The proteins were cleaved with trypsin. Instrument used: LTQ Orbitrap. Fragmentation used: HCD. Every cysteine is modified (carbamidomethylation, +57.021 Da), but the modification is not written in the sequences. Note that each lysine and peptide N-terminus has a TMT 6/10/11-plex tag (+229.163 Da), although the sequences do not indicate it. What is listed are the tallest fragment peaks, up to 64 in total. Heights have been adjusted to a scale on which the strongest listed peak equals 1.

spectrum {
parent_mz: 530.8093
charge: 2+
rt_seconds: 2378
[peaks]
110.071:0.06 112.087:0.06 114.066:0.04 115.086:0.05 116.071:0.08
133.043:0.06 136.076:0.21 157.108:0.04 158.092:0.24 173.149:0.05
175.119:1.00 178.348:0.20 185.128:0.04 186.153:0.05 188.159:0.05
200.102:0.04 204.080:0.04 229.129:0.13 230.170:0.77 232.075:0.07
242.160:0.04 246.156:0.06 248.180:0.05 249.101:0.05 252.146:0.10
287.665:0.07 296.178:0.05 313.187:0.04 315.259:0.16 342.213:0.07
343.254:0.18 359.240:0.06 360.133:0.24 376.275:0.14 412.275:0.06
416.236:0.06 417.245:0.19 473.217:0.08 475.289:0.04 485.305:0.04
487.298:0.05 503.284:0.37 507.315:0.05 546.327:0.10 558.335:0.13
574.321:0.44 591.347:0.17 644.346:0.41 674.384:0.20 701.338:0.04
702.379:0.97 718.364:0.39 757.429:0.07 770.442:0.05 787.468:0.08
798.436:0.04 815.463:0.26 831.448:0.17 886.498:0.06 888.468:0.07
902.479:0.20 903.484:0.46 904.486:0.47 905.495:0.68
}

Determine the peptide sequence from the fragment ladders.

Precursor at m/z 530.8093 and 2+, hence neutral mass 1059.604 Da.

Take water plus a proton (19.018) as the start and read the y series from the C-terminus:
y1 175.119: +156.101 = R
y2 246.156: +71.037 = A
y3 359.240: +113.084 = L/I
y4 487.298: +128.058 = Q
y5 558.335: +71.037 = A
y6 718.364: +160.029 = C(+57.02)
Last y ion to whole peptide (MH+): 342.25 = L/I with the terminal +229.16

b ladder as read from the N-terminus, with a proton (1.007) as the base:
b1 343.254: +342.247 = L/I with the terminal +229.16
b2 503.284: +160.030 = C(+57.02)
b3 574.321: +71.037 = A
b4 702.379: +128.058 = Q
b5 815.463: +113.084 = L/I
b6 886.498: +71.035 = A
From: last b ion; to: whole peptide (MH+ - H2O); difference: 156.10 = R

The peptide that matches is ICAQLAR, with a calculated mass of 1059.606 Da. The ladders do not distinguish L from I.

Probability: 99%
Assignments: 175.119 y1, 246.156 y2, 359.240 y3, 487.298 y4, 558.335 y5, 718.364 y6, 343.254 b1, 503.284 b2, 574.321 b3, 702.379 b4, 815.463 b5, 886.498 b6, 157.108 y1-H2O, 158.092 y1-NH3, 229.129 y2-NH3, 342.213 y3-NH3, 701.338 y6-NH3, 798.436 b5-NH3, 315.259 a1, 475.289 a2, 546.327 a3, 674.384 a4, 787.468 a5, 185.128 internal LA, 200.102 internal AQ, 204.080 internal CA-CO, 232.075 internal CA, 313.187 internal AQL, 360.133 internal CAQ, 473.217 internal CAQL, 112.087 Imm-R-NH3, 133.043 Imm-C(cam), 230.170 whole tag